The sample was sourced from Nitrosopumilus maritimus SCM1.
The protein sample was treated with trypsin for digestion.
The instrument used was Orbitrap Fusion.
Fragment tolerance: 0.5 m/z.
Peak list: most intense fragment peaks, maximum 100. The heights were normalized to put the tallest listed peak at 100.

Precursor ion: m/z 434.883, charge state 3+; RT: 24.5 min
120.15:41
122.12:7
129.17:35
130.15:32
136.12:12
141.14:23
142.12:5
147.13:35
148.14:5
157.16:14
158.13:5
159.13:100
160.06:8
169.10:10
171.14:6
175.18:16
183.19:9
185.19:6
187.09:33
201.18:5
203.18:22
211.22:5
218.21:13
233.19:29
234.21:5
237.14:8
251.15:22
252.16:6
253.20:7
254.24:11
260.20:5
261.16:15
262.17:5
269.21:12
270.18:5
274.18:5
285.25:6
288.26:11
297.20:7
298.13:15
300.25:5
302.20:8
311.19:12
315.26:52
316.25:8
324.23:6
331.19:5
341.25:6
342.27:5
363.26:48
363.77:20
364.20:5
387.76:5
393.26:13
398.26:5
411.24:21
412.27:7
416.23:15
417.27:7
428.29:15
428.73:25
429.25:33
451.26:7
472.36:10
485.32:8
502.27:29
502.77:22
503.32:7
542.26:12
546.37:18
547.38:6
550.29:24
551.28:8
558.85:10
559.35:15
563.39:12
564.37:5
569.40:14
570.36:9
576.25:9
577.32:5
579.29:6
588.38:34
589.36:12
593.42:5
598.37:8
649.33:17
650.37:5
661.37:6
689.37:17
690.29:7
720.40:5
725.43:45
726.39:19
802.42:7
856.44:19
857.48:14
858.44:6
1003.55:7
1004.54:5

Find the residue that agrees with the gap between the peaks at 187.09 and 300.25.
The residue matching the gap of 113.16 is leucine or isoleucine (L/I), residue mass 113.08.

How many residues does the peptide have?
It contains 11 residues.

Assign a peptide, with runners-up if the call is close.
DAIFMHC[Carbamidomethyl]LPAK [0.99]

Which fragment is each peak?
| m/z | ion |
|---|---|
| 120.15 | immonium F |
| 129.17 | y1-H2O+ |
| 147.13 | y1+ |
| 159.13 | a2+ |
| 169.10 | b2-H2O+ |
| 187.09 | b2+ |
| 201.18 | y2-NH3+ |
| 218.21 | y2+ |
| 297.20 | y3-H2O+ |
| 300.25 | b3+ |
| 315.26 | y3+ |
| 363.26 | y6++ |
| 428.29 | y4+ |
| 428.73 | y7++ |
| 502.27 | y8++ |
| 558.85 | y9++ |
| 588.38 | y5+ |
| 589.36 | y5+ iso1 |
| 725.43 | y6+ |
| 726.39 | y6+ iso1 |
| 856.44 | y7+ |
| 1003.55 | y8+ |
| 1004.54 | y8+ iso1 |

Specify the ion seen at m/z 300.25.
The annotation at m/z 300.25 is b3+, which stands for the first 3 residues (DAI), charge 1+.

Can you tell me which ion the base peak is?
The peak at m/z 159.13 is assigned to a2+, which represents the first 2 residues (DA), charge 1+, minus CO.